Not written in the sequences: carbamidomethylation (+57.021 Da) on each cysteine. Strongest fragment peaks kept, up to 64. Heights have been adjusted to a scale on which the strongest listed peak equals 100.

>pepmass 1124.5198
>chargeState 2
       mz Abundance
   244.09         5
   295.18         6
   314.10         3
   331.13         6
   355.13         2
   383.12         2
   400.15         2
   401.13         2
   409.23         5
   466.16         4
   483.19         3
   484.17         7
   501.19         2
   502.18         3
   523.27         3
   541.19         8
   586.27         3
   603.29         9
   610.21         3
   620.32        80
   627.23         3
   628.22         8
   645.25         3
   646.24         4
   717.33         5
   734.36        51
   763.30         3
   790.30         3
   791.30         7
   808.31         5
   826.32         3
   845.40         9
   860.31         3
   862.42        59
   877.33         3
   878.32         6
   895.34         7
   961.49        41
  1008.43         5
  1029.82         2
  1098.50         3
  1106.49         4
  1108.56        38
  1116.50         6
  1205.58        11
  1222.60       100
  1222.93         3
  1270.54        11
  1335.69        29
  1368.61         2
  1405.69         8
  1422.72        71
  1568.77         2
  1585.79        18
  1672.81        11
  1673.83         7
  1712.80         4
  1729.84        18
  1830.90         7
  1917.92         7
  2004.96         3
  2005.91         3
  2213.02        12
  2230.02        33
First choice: QDSSTGSYSINFVQNPNNNR[Label:13C(6)]
Estimated confidence: near certain
Modified residues: a heavy SILAC label on R20; Elemental formula: C86[13C]6H140N30O36; Calculated mass: 2247.0248 Da; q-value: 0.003; Protein: Tetratricopeptide repeat protein 1 (TTC1, Q99614); Residues: 273-292; Precursor neutral mass: 2247.025 Da; Stretches of unproven order: Q1-D2, S4-T5, N19-R20
Fragment annotation: 244.09: b2+, 295.18: y2+, 314.10: b3-NH3+, 331.13: b3+, 400.15: b4-H2O+, 401.13: b4-NH3+, 409.23: y3+, 501.19: b5-H2O+, 502.18: b5-NH3+, 523.27: y4+, 603.29: y5-NH3+, 620.32: y5+, 645.25: b7-H2O+, 646.24: b7-NH3+, 717.33: y6-NH3+, 734.36: y6+, 808.31: b8-H2O+, 826.32: b8+, 845.40: y7-NH3+, 862.42: y7+, 895.34: b9-H2O+, 961.49: y8+, 1008.43: b10-H2O+, 1108.56: y9+, 1205.58: y10-NH3+, 1222.60: y10+, 1270.54: b12-NH3+, 1335.69: y11+, 1368.61: b13-H2O+, 1405.69: y12-NH3+, 1422.72: y12+, 1568.77: y13-NH3+, 1585.79: y13+, 1672.81: y14+, 1712.80: y15-NH3+, 1729.84: y15+, 1917.92: y17+, 2004.96: y18+

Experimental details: Organism of origin: Homo sapiens. Protease: trypsin. For these measurements the instrument was Q Exactive HF-X. Fragments with a clear isotope pattern were recalculated as singly charged ions.